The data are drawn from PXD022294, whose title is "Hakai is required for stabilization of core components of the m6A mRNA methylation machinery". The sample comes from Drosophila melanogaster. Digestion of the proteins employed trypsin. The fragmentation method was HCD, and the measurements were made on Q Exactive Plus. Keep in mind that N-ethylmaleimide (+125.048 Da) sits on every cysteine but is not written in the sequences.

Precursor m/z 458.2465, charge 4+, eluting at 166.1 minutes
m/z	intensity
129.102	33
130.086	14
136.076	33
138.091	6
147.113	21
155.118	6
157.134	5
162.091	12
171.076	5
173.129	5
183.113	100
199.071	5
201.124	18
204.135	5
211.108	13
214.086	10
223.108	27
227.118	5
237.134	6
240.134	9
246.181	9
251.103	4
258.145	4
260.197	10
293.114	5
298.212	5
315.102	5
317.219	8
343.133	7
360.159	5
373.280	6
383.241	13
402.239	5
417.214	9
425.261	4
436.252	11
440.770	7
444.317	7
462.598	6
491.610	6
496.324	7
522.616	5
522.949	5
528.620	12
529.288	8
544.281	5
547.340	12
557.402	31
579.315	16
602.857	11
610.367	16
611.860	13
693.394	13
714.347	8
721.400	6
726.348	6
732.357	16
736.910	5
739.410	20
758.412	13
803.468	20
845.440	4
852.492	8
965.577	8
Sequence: EVESYEKLLENLHVK 99%
PTMs: none
Matched intensity: 38%
Backbone bonds with an ion: 12 of 14
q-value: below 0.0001
Source protein: SD03094p (mop, Q960G3)
Position in protein: 1512-1526
Observed mass: 1828.957 Da
Residues the ladder does not order: E1-E3
Fragment annotation: 136.08 immonium Y, 129.10 y1-H2O, 147.11 y1, 739.41 y6, 201.12 a2, 610.37 y5, 130.09 y1-NH3, 383.24 y3, 611.86 y10^2+, 693.39 y11^2+, 211.11 b2-H2O, 547.34 y9^2+, 602.86 y10-H2O^2+, 246.18 y2, 852.49 y7, 965.58 y8, 496.32 y4, 491.61 y12^3+, 462.60 y11^3+, 721.40 y6-H2O, 736.91 y12^2+